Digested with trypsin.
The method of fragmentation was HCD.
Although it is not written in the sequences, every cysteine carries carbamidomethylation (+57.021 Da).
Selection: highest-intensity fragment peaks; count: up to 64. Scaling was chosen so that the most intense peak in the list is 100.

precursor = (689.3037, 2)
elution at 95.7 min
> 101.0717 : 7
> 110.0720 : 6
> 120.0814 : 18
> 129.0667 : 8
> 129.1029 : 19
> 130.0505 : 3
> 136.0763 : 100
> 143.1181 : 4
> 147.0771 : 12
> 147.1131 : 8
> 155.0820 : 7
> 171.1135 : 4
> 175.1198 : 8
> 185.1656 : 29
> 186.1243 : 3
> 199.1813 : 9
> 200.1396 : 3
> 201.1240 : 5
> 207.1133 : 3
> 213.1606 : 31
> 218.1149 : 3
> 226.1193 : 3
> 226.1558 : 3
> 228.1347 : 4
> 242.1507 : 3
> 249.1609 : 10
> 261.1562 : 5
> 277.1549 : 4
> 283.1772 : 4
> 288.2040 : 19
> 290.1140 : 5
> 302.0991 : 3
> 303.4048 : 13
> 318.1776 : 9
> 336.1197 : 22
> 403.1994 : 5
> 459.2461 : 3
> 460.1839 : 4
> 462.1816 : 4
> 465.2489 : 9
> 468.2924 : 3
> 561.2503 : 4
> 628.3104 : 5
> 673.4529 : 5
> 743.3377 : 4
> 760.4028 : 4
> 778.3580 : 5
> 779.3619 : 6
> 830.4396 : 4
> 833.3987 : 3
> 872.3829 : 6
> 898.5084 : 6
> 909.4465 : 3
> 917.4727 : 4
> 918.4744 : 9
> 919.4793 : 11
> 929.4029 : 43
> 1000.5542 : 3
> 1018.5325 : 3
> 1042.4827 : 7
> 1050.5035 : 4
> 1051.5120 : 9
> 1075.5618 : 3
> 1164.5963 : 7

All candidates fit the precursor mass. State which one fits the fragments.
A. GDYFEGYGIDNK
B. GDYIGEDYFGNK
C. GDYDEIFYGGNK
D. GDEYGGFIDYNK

Candidate B: GDYIGEDYFGNK. Match counts for b and y ions: 4 for A, 10 for B, 5 for C and 3 for D.

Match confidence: 0.99
Marked peaks: 136.0763 imm(Y), 929.4029 y8, 336.1197 b3, 129.1029 y1-H2O, 120.0814 imm(F), 249.1609 int YI-CO, 465.2489 y4, 318.1776 y3, 147.1131 y1, 1042.4827 y9, 872.3829 y7, 628.3104 y5, 261.1562 y2, 743.3377 y6, 143.1181 int IG-CO, 277.1549 int YI, 171.1135 int IG, 302.0991 int GED